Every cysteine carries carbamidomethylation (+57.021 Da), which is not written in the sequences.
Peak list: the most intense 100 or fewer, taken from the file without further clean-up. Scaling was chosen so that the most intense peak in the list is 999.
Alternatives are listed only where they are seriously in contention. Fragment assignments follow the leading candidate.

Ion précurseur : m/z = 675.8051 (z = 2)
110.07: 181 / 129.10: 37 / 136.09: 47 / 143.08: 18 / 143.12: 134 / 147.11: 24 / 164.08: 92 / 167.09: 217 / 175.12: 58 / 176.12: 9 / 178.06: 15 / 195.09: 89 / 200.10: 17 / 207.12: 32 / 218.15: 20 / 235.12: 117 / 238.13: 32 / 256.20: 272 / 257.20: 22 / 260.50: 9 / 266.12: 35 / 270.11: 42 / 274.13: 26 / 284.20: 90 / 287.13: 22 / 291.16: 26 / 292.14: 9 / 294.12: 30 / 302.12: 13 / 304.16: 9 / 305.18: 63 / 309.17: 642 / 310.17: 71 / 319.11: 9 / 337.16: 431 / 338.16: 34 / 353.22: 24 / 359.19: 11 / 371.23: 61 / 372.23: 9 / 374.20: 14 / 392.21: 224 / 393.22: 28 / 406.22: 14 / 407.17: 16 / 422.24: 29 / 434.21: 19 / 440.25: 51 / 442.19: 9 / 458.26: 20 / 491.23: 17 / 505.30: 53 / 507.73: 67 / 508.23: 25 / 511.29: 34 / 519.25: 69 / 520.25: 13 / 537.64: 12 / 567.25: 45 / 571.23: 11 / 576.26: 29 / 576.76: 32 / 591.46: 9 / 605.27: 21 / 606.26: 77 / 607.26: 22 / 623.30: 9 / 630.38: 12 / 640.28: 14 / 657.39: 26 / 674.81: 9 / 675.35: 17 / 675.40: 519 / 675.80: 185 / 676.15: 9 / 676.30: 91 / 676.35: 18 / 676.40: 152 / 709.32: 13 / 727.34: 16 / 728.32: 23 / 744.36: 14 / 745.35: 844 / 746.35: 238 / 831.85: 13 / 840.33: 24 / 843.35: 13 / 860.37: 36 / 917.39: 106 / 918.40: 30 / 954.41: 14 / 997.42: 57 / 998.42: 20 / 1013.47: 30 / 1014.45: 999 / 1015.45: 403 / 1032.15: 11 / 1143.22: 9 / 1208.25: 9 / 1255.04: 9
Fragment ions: 110.07 -> imm. H, 143.08 -> b2, 167.09 -> int GH-CO, 175.12 -> y1, 176.12 -> y1 M+1, 195.09 -> int GH, 200.10 -> b3, 207.12 -> int HP-CO, 235.12 -> int HP, 266.12 -> int AGH, 270.11 -> int PGD, 287.13 -> y2-NH3, 292.14 -> int GHP, 304.16 -> y2, 309.17 -> a4, 310.17 -> a4 M+1, 337.16 -> b4, 338.16 -> b4 M+1, 406.22 -> a5, 407.17 -> int HPGD, 434.21 -> b5, 442.19 -> int PESQ, 491.23 -> b6, 507.73 -> y9(2+), 508.23 -> y9(2+) M+1, 519.25 -> y4, 520.25 -> y4 M+1, 567.25 -> y10-H2O(2+), 576.26 -> y10(2+), 576.76 -> y10(2+) M+1, 606.26 -> b7, 607.26 -> b7 M+1, 640.28 -> y12(2+), 675.80 -> precursor(2+), 676.30 -> precursor(2+) M+1, 727.34 -> y6-H2O, 728.32 -> y6-NH3, 745.35 -> y6, 746.35 -> y6 M+1, 843.35 -> y7-NH3, 860.37 -> y7, 917.39 -> y8, 918.40 -> y8 M+1, 997.42 -> y9-NH3, 998.42 -> y9-NH3 M+1, 1014.45 -> y9, 1015.45 -> y9 M+1
Candidate: AAGHPGDPESQQ(deam)R
Est. probability: 0.85
Runners-up: AAGHPGDPESQ(deam)QR 0.15
Too few site-determining ions to place the modification firmly.
PTMs: deamidation on Q12
Monoisotopic mass: 1349.5960 Da
Mass error: -0.3 ppm
Cleavages seen: 10 of 12
Protein: Talin-1 (TLN1, Q9Y490)
Protein's organism: Homo sapiens
Stretches of unproven order: P8-E9, S10-Q11

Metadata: Sample origin: Homo sapiens. Recorded for this sample: clinical group: histologically normal; time: adult; material: platelets; extract: SDS-PAGE gel protein fractionation; method: gel fractionation, LTQ Orbitrap Elite; fraction: 02. Peptides were produced with trypsin as the protease. Method used for fragmentation: HCD.